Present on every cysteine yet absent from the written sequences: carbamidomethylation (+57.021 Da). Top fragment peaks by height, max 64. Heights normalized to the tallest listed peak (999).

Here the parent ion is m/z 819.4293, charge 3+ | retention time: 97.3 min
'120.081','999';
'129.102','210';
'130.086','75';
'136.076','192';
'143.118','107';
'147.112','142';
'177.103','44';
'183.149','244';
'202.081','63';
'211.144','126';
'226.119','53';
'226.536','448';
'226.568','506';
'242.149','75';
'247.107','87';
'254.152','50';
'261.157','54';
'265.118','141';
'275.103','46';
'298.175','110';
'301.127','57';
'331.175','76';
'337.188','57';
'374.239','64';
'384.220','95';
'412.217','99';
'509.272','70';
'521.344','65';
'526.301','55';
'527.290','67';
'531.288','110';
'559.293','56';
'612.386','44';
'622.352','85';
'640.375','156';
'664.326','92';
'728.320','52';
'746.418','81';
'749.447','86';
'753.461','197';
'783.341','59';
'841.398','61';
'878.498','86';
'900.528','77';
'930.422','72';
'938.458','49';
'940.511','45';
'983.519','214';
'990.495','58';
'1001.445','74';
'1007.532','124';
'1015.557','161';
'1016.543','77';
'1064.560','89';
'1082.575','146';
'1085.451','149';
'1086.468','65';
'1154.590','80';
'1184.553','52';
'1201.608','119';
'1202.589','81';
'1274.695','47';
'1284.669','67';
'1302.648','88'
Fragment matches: 120.081 -> immonium F; 129.102 -> y1-18; 130.086 -> y1-17; 147.112 -> y1; 521.344 -> y4; 527.290 -> b4; 640.375 -> b5; 749.447 -> y6; 753.461 -> b6; 878.498 -> y7; 900.528 -> b7; 990.495 -> y8-17; 1007.532 -> y8; 1015.557 -> b8; 1154.590 -> y9; 1201.608 -> b10; 1284.669 -> b11-18; 1302.648 -> b11
Candidate sequences:
* ERLQLLFDEGTFEELDKFVK | 99%
Molecular formula: C113H174N26O35; Precursor error: +1.0 ppm; Cleavages seen: 12 of 19; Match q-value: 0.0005; From protein: Acetyl-CoA carboxylase, carboxyltransferase component (Subunits alpha and beta) (Ferpe_1626, H9UDU2); Observed mass: 2455.266 Da; Order not shown by the fragments: E1-Q4, E9-G10, L15-D16, K17-V19

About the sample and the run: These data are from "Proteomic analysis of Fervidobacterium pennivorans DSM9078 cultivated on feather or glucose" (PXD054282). The sample under study is from Fervidobacterium pennivorans DSM 9078. Experimental condition: strain: DSM 9078; genome: CP003260. Protease used: trypsin. Note that the instrument was Orbitrap Exploris 480.